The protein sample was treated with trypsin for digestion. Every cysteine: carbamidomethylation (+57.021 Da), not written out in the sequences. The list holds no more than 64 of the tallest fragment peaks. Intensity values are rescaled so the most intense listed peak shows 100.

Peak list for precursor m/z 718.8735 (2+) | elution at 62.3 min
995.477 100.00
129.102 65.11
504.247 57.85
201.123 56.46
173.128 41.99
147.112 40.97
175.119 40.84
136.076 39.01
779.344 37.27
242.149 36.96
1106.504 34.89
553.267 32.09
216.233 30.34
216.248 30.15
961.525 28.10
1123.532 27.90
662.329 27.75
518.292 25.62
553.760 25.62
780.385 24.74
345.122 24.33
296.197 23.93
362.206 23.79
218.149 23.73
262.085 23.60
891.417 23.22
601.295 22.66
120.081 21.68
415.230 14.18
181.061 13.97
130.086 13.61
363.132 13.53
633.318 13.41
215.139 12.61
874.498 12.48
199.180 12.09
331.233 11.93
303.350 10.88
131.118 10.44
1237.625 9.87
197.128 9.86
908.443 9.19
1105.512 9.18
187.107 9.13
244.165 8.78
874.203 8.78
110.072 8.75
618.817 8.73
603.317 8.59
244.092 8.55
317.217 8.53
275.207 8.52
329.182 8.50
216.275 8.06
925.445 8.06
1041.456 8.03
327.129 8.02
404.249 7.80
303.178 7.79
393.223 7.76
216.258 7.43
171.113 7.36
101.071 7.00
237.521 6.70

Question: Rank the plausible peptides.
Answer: ISLQSQFDNEKK - 99%

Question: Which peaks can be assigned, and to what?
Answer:
Imm-Q 101.07
Imm-F 120.08
y(1)-H2O 129.10
y(1)-NH3 130.09
y(1) 147.11
a(2) 173.13
b(2) 201.12
internal LQ 242.15
internal NE 244.09
y(2) 275.21
b(3)-H2O 296.20
internal SLQ 329.18
y(3) 404.25
y(4) 518.29
y(9)-H2O²⁺ 553.27
y(9)-NH3²⁺ 553.76
y(10)²⁺ 618.82
y(5) 633.32
y(11)²⁺ 662.33
y(6) 780.39
y(7)-NH3 891.42
y(7) 908.44
y(8) 995.48
y(9)-NH3 1106.50
y(9) 1123.53

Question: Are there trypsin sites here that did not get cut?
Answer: The missed-cleavage count is 1, with no cut after K11.